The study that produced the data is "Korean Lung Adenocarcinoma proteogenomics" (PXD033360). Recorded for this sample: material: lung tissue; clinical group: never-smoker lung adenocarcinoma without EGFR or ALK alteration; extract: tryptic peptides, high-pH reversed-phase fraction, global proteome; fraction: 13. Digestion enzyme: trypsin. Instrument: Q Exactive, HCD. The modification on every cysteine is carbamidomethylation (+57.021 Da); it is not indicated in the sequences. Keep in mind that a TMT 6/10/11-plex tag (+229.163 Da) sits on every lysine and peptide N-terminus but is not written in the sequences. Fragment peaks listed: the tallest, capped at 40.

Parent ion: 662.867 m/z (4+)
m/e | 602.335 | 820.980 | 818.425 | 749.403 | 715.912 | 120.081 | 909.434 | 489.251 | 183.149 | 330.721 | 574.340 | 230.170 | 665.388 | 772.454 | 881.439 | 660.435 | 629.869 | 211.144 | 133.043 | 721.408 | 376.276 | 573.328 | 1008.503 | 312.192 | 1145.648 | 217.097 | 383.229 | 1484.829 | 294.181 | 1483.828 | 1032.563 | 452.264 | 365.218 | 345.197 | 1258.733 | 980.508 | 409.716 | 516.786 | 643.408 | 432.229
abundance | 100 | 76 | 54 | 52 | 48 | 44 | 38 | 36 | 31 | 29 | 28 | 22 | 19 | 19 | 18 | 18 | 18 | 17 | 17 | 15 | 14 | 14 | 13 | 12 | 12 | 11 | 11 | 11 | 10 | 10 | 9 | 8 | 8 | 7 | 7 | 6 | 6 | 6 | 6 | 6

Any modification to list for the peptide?
No modification to report.

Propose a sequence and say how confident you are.
DSGLFCVPLTALLEQDQRK, probability 99%

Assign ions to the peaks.
  602.335 b(4)
  820.980 y(12)++
  749.403 b(5)
  715.912 y(10)++
  120.081 immonium F
  909.434 b(6)
  489.251 b(3)
  183.149 int. PL-CO
  330.721 y(3)++
  574.340 a(4)
  230.170 tag ion
  665.388 y(9)++
  772.454 y(11)++
  881.439 a(6)
  660.435 y(3)
  629.869 y(8)++
  211.144 int. PL
  133.043 immonium C(cam)
  721.408 a(5)
  376.276 y(1)
  573.328 y(7)++
  1008.503 b(7)
  312.192 int. PLT
  1145.648 y(7)
  383.229 int. PLTA
  294.181 int. PLT-H2O
  1032.563 y(6)
  452.264 y(5)++
  345.197 b(1)
  1258.733 y(8)
  980.508 a(7)
  516.786 y(6)++
  643.408 y(3)-NH3
  432.229 b(2)

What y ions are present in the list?
y1, y3, y5, y6, y7, y8, y9, y10, y11 and y12.

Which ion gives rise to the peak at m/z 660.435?
m/z 660.435, ion y(3), the last 3 residues (QRK), charge 1+.

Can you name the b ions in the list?
b1, b2, b3, b4, b5, b6 and b7.

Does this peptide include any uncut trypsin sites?
Missed cleavage count: 1; located after R18.